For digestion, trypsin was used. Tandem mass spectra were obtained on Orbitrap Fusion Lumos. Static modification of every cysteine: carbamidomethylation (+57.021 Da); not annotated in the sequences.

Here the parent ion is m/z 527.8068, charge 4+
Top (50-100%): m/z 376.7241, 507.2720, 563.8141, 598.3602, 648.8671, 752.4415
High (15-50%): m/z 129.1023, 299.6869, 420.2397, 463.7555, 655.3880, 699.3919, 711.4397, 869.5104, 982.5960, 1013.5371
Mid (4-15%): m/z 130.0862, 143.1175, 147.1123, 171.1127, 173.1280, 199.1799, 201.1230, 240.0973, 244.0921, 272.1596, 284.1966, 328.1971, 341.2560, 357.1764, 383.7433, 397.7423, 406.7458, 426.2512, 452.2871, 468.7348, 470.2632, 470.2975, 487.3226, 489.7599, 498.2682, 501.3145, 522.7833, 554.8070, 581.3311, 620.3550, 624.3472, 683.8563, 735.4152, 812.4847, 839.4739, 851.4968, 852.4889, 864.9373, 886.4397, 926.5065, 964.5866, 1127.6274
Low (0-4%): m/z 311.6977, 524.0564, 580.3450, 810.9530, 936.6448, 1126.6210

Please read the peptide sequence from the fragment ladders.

Precursor at m/z 527.8068 and 4+, hence neutral mass 2107.198 Da.

y ladder, read from the C-terminal end, beginning with water plus a proton (19.018):
y1 147.1123: +128.0945 = K
y ion 501.3145: +354.2022 = an open gap
y ion 655.3880: +154.0735 = possibly G + P (order not shown)
y ion 752.4415: +97.0535 = P
y ion 839.4739: +87.0324 = S
y ion 926.5065: +87.0326 = S
y ion 1013.5371: +87.0306 = S
y ion 1126.6210: +113.0839 = L/I
From the final y ion to the full peptide (MH+): 981.58 = an open gap

b ladder, starting at 1.007 for a proton, read from the N-terminus:
b ion 341.2560: +340.2487 = an open gap
b ion 470.2975: +129.0415 = E
b ion 598.3602: +128.0627 = Q
b ion 711.4397: +113.0795 = L/I
b ion 812.4847: +101.0450 = T
b ion 869.5104: +57.0257 = G
b ion 982.5960: +113.0856 = L/I

From these steps alone: [340.2487 Da]EQLTGLLSSSP[154.0735 Da][354.2022 Da]K. Mass does not tell L from I, so L stands for either.

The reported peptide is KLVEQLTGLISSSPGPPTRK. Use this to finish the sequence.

340.2487 = KLV (calculated 340.247)
154.0735 = GP (calculated 154.074)
354.2022 = PTR (calculated 354.202)
The whole peptide comes to 2107.200 Da, against 2107.198 measured.

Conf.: 0.99
Fragment matches:
| m/z | ion |
|---|---|
| 507.27 | y10++ |
| 376.72 | y7++ |
| 563.81 | y11++ |
| 752.44 | y7 |
| 598.36 | b5 |
| 648.87 | y13++ |
| 869.51 | b8 |
| 420.24 | y8++ |
| 1013.54 | y10 |
| 982.60 | b9 |
| 699.39 | y14++ |
| 655.39 | y6 |
| 711.44 | b6 |
| 463.76 | y9++ |
| 129.10 | y1-H2O |
| 839.47 | y8 |
| 926.51 | y9 |
| 501.31 | y4 |
| 406.75 | b7++ |
| 357.18 | int(VEQ) |
| 397.74 | b7-H2O++ |
| 272.16 | int(LTG) |
| 581.33 | b5-NH3 |
| 964.59 | b9-H2O |
| 143.12 | int(GL-CO) |
| 620.36 | y12++ |
| 201.12 | int(IS) |
| 470.30 | b4 |
| 426.25 | b8-H2O++ |
| 173.13 | int(IS-CO) |
| 341.26 | b3 |
| 452.29 | b4-H2O |
| 147.11 | y1 |
| 1127.63 | y11 iso1 |
| 328.20 | y6++ |
| 851.50 | b8-H2O |
| 130.09 | y1-NH3 |
| 498.27 | y10-H2O++ |
| 812.48 | b7 |
| 284.20 | int(GLI) |
| 171.11 | int(GL) |
| 852.49 | b8-NH3 |
| 735.42 | y7-NH3 |
| 554.81 | y11-H2O++ |
| 470.26 | int(LVEQ) |
| 1126.62 | y11 |
| 810.95 | y16-H2O++ |
| 580.35 | b5-H2O |